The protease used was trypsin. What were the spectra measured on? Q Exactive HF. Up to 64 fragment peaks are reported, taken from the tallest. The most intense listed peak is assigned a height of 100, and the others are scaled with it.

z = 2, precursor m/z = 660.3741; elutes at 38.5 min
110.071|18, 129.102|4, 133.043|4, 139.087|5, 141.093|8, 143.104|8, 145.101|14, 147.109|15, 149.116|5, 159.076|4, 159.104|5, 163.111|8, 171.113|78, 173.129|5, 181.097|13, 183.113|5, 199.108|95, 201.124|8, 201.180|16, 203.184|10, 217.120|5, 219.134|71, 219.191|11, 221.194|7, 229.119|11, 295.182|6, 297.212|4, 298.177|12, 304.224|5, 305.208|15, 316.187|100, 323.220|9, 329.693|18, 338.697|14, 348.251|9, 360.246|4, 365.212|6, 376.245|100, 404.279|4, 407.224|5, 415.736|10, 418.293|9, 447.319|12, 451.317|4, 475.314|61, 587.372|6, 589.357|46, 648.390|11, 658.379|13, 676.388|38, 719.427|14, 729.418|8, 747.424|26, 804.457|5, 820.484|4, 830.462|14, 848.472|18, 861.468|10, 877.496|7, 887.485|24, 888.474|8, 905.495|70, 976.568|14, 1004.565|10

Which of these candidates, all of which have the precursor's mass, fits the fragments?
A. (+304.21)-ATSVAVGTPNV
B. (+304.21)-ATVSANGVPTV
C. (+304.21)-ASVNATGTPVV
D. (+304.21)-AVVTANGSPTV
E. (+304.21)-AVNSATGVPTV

E.

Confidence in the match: 99%
Peak assignments: 219.134 -> y2, 316.187 -> y3, 376.245 -> b1, 475.314 -> b2, 589.357 -> b3, 676.388 -> b4, 747.424 -> b5, 848.472 -> b6, 905.495 -> b7, 1004.565 -> b8, 201.124 -> y2-H2O, 298.177 -> y3-H2O, 658.379 -> b4-H2O, 729.418 -> b5-H2O, 830.462 -> b6-H2O, 887.485 -> b7-H2O, 888.474 -> b7-NH3, 348.251 -> a1, 447.319 -> a2, 648.390 -> a4, 719.427 -> a5, 877.496 -> a7, 976.568 -> a8, 159.076 -> int(SA), 171.113 -> int(PT-CO), 181.097 -> int(PT-H2O), 199.108 -> int(PT), 305.208 -> intact tag